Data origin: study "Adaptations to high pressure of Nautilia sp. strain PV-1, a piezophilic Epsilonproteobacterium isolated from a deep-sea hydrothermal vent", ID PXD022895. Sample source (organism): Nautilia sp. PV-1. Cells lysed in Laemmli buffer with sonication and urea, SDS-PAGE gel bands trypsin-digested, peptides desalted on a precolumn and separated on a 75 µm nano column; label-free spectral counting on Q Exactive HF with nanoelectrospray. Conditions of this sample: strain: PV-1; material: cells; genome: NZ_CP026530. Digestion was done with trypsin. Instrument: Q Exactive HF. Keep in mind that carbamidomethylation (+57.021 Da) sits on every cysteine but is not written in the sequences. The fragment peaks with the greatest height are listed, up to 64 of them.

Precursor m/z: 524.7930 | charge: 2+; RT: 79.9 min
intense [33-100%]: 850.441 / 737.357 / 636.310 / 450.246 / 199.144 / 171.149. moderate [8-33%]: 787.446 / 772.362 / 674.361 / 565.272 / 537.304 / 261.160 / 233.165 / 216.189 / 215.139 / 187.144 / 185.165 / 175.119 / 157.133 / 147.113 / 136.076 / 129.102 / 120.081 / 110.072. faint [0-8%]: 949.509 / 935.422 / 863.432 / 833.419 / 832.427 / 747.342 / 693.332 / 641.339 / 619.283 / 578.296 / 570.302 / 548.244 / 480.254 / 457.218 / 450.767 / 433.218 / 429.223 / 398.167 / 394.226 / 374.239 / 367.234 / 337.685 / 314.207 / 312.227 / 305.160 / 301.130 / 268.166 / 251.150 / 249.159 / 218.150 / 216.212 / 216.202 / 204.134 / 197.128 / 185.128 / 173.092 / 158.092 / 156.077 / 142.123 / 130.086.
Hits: {"VVITADGAFR": "99%"}
Mods: none
Molecular formula: C47H77N13O14
Monoisotopic mass: 1047.5713 Da
Matched intensity: 72%
Cleavages seen: 7 of 9
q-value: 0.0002
Neutral mass: 1047.571 Da
Fragment assignments: 737.36 y7, 850.44 y8, 171.15 a2, 199.14 b2, 450.25 y4, 636.31 y6, 120.08 immonium F, 565.27 y5, 215.14 internal IT, 175.12 y1, 187.14 internal IT-CO, 949.51 y9, 305.16 y2-NH3, 832.43 y8-H2O, 197.13 internal IT-H2O, 312.23 b3, 158.09 y1-NH3, 548.24 y5-NH3, 433.22 y4-NH3, 833.42 y8-NH3, 314.21 internal VIT, 619.28 y6-NH3, 173.09 internal TA